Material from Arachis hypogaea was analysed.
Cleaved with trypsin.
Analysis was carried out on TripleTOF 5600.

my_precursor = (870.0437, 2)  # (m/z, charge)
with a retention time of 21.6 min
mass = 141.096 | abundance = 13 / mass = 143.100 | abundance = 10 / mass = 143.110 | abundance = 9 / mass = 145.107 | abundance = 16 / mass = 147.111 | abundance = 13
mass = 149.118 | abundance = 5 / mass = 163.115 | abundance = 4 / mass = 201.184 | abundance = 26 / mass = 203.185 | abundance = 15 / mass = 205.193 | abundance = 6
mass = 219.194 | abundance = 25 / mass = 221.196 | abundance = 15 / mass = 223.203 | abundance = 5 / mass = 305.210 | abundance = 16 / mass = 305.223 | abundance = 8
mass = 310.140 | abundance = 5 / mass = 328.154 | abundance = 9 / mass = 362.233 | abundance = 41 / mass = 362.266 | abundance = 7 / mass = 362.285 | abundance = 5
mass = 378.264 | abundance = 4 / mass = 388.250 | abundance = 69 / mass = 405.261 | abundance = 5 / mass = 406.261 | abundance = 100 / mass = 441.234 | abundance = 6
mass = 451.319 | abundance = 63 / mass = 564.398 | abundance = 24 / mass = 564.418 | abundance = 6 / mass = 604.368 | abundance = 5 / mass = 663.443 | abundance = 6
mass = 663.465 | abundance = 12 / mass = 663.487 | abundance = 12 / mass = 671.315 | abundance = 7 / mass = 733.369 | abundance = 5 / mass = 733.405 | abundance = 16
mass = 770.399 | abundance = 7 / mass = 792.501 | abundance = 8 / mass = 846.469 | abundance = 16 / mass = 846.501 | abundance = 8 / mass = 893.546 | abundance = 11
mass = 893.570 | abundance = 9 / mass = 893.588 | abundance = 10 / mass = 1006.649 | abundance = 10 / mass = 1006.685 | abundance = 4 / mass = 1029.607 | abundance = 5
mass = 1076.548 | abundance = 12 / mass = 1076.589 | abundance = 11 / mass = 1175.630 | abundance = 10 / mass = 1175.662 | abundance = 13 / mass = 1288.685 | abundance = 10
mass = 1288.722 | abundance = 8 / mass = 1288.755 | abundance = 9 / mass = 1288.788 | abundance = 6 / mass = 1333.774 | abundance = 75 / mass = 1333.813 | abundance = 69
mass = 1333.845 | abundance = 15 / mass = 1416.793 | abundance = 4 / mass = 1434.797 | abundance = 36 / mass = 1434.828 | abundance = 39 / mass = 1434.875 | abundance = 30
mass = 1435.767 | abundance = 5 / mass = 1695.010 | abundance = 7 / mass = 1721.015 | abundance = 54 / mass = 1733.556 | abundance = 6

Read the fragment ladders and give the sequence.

The precursor is at m/z 870.0437, its charge is 2+, and its neutral mass is 1738.073 Da.

The y series is read from the C-terminus and starts from water plus a proton (19.018):
y1 451.319: +432.301 = K(+304.21)
y2 564.398: +113.079 = L/I
y3 663.465: +99.067 = V
y4 792.501: +129.036 = E
y6 1006.649: +214.148 = maybe L/I + T; order not shown
y ion 1333.774: +327.125 = a gap of unknown composition
MH+ exceeds the last y ion by 405.31, corresponding to T with the terminal +304.21

b-ion series, N-terminus onward, starting at 1.007 (a proton):
b1 406.261: +405.254 = T with the terminal +304.21
b3 604.368: +198.107 = maybe P + T; order not shown
b4 733.405: +129.037 = E
b5 846.501: +113.096 = L/I
b7 1076.589: +230.088 = maybe E + T; order not shown
b9 1288.722: +212.133 = maybe L/I + V; order not shown
From: last b ion; to: whole peptide (MH+ - H2O); difference: 432.35 = K(+304.21)

Across the two ladders, b 846.501 to the complement of y 792.501: 101.09 = T

Together the steps give [+304.2054]-T(198.107 Da)ELTEVLK[+304.2054], with each open stretch written as its mass. Any L could be I.

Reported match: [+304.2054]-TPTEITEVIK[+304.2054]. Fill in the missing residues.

- PT: calculated 198.100, observed 198.107
The peptide's calculated mass is 1738.034 Da.

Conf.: near certain
Fragment ions: y1 = 451.32, y2 = 564.40, y3 = 663.47, y4 = 792.50, y5 = 893.57, y6 = 1006.65, y9 = 1333.77, b1 = 406.26, b3 = 604.37, b4 = 733.41, b5 = 846.50, b7 = 1076.59, b8 = 1175.63, b9 = 1288.72, a1 = 378.26, PTE-H2O internal = 310.14, PTE internal = 328.15, PTEI internal = 441.23